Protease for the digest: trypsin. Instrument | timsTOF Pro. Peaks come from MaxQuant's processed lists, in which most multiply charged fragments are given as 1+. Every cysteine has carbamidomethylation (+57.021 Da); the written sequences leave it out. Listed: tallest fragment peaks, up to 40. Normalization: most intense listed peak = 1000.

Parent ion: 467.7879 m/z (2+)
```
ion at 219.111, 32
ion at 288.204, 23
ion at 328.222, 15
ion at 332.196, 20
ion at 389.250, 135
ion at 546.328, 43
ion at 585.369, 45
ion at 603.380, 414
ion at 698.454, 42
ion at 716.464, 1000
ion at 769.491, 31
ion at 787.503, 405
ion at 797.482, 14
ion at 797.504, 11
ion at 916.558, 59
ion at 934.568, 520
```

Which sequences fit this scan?
FALK[hydroxyisobutyryl]TLR, probability 90%

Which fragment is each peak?
b(2) = 219.111; y(2) = 288.204; internal LK[hydroxyisobutyryl] = 328.222; b(3) = 332.196; y(3) = 389.250; b(4) = 546.328; y(4)-H2O = 585.369; y(4) = 603.380; y(5)-H2O = 698.454; y(5) = 716.464; y(6)-H2O = 769.491; y(6) = 787.503; prec = 934.568